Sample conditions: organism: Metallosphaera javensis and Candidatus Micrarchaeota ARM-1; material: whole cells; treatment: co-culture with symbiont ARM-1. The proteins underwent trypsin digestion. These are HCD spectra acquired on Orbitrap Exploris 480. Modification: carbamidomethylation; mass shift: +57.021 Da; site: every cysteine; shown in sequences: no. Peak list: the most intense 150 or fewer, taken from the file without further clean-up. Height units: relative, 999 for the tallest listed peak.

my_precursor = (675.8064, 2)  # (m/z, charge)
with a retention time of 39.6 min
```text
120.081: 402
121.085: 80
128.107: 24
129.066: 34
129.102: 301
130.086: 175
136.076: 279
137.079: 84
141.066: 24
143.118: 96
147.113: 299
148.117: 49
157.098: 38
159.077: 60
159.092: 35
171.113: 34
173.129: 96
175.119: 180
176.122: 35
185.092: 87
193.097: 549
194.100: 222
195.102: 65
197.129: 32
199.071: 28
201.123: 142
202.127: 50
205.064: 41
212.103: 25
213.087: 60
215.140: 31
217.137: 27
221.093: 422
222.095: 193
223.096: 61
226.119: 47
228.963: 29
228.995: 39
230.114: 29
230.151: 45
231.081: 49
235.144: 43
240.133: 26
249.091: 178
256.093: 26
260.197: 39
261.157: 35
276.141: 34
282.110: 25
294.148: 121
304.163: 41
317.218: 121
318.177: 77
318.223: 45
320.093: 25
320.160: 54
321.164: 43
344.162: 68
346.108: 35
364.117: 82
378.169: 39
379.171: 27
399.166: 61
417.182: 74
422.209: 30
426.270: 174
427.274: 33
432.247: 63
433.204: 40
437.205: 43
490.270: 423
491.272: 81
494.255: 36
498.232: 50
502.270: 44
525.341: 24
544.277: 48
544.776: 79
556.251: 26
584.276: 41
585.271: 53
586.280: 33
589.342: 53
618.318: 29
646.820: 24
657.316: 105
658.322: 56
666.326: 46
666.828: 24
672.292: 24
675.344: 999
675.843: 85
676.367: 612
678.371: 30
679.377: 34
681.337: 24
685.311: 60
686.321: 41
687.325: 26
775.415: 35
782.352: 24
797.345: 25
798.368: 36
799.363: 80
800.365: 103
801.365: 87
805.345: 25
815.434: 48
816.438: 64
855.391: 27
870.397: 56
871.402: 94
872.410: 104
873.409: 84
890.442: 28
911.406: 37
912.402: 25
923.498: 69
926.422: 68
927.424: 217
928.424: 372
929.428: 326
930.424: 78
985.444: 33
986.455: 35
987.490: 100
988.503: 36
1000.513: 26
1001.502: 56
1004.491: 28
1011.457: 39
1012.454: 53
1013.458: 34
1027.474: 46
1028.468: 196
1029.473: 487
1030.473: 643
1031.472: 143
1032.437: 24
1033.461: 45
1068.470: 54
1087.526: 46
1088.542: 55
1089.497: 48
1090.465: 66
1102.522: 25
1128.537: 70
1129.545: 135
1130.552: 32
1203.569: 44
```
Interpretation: M[+15.9949]TDPDWVPVM[+15.9949]K (confidence 0.99)
Formula: C59H91N13O19S2
Calculated monoisotopic mass: 1349.5996 Da
Share of listed intensity explained: 23%
Cleavages seen: 9 of 10
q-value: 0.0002
Residues whose order the peaks leave open: P8-V9
Assigned peaks: y1-H2O = 129.102, y1-NH3 = 130.086, y1 = 147.113, y1 iso1 = 148.117, immonium W = 159.092, b2-CH4SO = 185.092, a2 = 221.093, y2-CH4SO = 230.151, b2-H2O = 231.081, b2 = 249.091, y2 = 294.148, int(PVM[+15.9949]) = 344.162, b3-H2O = 346.108, b3 = 364.117, int(PDW) = 399.166, y4-CH4SO = 426.270, y4-CH4SO iso1 = 427.274, y4 = 490.270, y4 iso1 = 491.272, y8++ = 494.255, int(PDWV) = 498.232, y5-CH4SO = 525.341, y5 = 589.342, y6 = 775.415, b7-CH4SO = 797.345, y7 = 890.442, y8-CH4SO = 923.498, y8 = 987.490, y9 = 1102.522, y10 = 1203.569